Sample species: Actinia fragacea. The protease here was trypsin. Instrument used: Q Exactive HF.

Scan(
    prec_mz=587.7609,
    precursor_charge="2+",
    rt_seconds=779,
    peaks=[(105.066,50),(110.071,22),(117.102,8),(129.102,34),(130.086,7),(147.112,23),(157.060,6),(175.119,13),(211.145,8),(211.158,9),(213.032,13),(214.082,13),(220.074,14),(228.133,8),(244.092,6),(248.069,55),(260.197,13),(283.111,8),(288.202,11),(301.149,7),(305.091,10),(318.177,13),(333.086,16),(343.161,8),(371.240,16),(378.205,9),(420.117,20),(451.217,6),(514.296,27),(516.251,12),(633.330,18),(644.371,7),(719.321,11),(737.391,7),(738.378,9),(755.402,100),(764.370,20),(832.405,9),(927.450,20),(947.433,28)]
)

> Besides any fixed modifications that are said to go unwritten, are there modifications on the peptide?
Yes, list carbamidomethylation on C2.

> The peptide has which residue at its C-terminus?
K, that is, lysine.

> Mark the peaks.
y8: 755.402
b2: 248.069
y1-H2O: 129.102
y5: 514.296
y1: 147.112
b4: 420.117
y10: 927.450
int(C[+57.0215]GD): 333.086
a2: 220.074
y3: 318.177
b3: 305.091
y8-NH3: 738.378
y8++: 378.205
y3-NH3: 301.149
y1-NH3: 130.086
y8-H2O: 737.391

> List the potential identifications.
  SC[+57.0215]GDPGSPVNGK	high

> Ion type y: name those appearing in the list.
y1, y3, y5, y8 and y10.

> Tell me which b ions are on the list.
b2, b3 and b4.

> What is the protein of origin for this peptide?
Sushi, von Willebrand factor type A, EGF and pentraxin domain-containing protein 1-like (LOC116287626, A0A6P8H3J4, Actinia tenebrosa), residues 253 to 264.